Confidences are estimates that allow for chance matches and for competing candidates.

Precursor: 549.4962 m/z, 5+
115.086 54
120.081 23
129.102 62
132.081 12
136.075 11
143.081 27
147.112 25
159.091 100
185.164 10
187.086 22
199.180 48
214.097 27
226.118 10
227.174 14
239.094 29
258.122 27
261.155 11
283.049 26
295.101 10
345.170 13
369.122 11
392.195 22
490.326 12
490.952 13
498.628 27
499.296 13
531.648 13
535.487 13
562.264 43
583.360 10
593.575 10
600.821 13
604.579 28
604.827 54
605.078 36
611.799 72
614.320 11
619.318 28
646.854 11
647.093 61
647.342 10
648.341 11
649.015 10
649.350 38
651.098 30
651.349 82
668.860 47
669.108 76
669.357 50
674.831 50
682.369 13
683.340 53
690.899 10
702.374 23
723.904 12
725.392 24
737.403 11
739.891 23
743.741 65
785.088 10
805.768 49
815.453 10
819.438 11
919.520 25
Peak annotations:
147.112,y(1)+ +K
261.155,y(2)+ +N
392.195,y(3)+ +M
562.264,y(9)++
611.799,y(10)++ +V
649.015,y(16)+++
743.741,y(19)+++ +GKV
805.768,y(20)+++ +W
143.081,b(2)+ +AA
129.102,y(1)-H2O+
115.086,a(2)+
159.091,imm. W
Best match: AAWWGKVPRKDLIVMLRDTDMNK
Est. probability: 0.90
Calculated monoisotopic mass: 2742.4462 Da
Backbone bonds with an ion: 9 of 22
Precursor neutral mass: 2742.445 Da

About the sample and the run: Taxon: Homo sapiens. The digestion used trypsin. Tandem mass spectra were obtained by HCD.